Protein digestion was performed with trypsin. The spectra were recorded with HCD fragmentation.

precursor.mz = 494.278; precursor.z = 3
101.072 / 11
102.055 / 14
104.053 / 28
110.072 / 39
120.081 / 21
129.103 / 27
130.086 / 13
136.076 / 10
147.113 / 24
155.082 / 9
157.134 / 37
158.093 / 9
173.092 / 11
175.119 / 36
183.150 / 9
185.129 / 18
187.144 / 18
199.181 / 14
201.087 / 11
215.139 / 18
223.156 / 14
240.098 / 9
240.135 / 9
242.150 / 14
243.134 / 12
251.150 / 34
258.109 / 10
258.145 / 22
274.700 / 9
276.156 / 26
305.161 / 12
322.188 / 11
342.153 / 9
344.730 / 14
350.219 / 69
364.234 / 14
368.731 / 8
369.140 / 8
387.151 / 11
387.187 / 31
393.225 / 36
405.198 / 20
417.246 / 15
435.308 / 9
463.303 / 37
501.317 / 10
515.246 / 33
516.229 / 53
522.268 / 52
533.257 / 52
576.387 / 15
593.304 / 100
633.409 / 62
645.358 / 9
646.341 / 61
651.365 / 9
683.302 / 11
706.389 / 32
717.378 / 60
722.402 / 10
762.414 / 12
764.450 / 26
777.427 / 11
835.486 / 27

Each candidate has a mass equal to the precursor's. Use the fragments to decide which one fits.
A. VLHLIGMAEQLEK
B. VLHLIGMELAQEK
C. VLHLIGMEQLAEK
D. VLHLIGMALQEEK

D; VLHLIGMALQEEK. The matched b and y ions number 10 for A, 8 for B, 8 for C and 12 for D.

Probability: 99%
Fragment annotation: 147.113 = y1; 276.156 = y2; 405.198 = y3; 533.257 = y4; 646.341 = y5; 717.378 = y6; 350.219 = b3; 463.303 = b4; 576.387 = b5; 633.409 = b6; 764.450 = b7; 835.486 = b8; 129.103 = y1-H2O; 130.086 = y1-NH3; 258.145 = y2-H2O; 387.187 = y3-H2O; 515.246 = y4-H2O; 516.229 = y4-NH3; 435.308 = a4; 157.134 = internal AL-CO; 185.129 = internal AL; 223.156 = internal LH-CO; 240.098 = internal QE-H2O; 242.150 = internal LQ; 251.150 = internal LH; 258.109 = internal QE; 364.234 = internal LHL; 369.140 = internal QEE-H2O; 387.151 = internal QEE; 101.072 = Imm-Q; 102.055 = Imm-E; 104.053 = Imm-M; 110.072 = Imm-H
Likely interfering peptide: LENDGATALAEAFR/3 at m/z 493.25, with 175.119 = y1; 243.134 = b2; 322.188 = y2; 393.225 = y3; 522.268 = y4; 593.304 = y5; 706.389 = y6; 777.427 = y7